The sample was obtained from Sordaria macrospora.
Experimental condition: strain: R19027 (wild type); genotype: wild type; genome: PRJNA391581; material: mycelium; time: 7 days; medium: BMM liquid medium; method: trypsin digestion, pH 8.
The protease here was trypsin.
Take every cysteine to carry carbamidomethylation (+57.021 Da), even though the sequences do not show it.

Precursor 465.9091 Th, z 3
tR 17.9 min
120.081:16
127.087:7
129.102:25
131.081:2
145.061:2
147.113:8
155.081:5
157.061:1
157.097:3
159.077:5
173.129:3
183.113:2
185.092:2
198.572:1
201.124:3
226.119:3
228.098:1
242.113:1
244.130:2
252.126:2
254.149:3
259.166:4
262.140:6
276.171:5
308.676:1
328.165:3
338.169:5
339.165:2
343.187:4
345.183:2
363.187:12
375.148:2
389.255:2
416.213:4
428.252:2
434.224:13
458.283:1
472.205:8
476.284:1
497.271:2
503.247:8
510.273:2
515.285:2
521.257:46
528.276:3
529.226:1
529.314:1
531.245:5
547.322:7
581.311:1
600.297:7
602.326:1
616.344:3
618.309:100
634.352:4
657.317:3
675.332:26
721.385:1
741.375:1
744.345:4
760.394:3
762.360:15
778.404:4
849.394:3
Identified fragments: 147.113 [y1 +K] | 262.140 [y2 +D] | 363.187 [y3 +T] | 434.224 [y4 +A] | 521.257 [y5 +S] | 618.309 [y6 +P] | 675.332 [y7 +G] | 338.169 [y7^2] | 762.360 [y8 +S] | 849.394 [y9 +S] | 276.171 [b2 +FK] | 389.255 [b3 +L] | 476.284 [b4 +S] | 547.322 [b5 +A] | 634.352 [b6 +S] | 721.385 [b7 +S] | 778.404 [b8 +G] | 129.102 [y1-18] | 244.130 [y2-18] | 416.213 [y4-18] | 503.247 [y5-18] | 252.126 [y5-18^2] | 600.297 [y6-18] | 657.317 [y7-18] | 744.345 [y8-18] | 529.314 [b5-18] | 616.344 [b6-18] | 308.676 [b6-18^2] | 760.394 [b8-18] | 127.087 [GP-28 internal] | 131.081 [SA-28 internal] | 145.061 [SG internal] | 155.081 [GP internal] | 157.097 [PS-28 internal] | 159.077 [SA internal] | 173.129 [LS-28 internal] | 183.113 [LS-18 internal] | 185.092 [PS internal] | 201.124 [LS internal] | 242.113 [SGP internal] | 375.148 [SATD internal] | 472.205 [PSATD internal] | 120.081 [imm(F)]
ID: FKLSASSGPSATDK - 99%
Modifications: none
Monoisotopic mass: 1394.7042 Da
Error: +0.9 ppm
Backbone bonds with an ion: 12 of 13
Protein: Uncharacterized protein (SMACR_01469, A0A8S8ZTA1)
Position in protein: 422-435
Organism: Sordaria macrospora
Measured neutral mass: 1394.705 Da